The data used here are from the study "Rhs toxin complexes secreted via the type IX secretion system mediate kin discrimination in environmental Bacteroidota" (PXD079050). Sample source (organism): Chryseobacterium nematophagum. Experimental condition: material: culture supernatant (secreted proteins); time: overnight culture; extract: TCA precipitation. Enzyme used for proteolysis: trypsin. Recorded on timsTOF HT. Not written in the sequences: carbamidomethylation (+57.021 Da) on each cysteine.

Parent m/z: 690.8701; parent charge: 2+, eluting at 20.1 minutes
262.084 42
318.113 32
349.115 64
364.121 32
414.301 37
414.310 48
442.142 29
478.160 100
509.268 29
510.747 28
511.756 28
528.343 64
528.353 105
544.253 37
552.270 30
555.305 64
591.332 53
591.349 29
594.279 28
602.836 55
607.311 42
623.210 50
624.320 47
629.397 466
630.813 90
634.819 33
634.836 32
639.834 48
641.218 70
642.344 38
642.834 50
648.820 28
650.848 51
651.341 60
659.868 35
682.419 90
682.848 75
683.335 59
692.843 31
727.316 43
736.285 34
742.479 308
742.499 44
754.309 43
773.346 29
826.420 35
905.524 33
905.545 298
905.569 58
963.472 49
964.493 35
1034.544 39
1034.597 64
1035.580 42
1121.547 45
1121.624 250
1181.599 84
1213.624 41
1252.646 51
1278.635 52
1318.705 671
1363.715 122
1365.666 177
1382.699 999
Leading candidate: KAFAHSYTNTLK
Estimated confidence: good
Theoretical neutral mass: 1379.7197 Da
Error: +4.3 ppm
Share of listed intensity explained: 9%
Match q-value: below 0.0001
Fragment annotation:
1181.599,y10
555.305,b5
1252.646,y11
963.472,y8
624.320,b6-H2O
1121.547,b10
1034.544,y9
642.344,b6
826.420,y7
552.270,b10-H2O++
510.747,b9++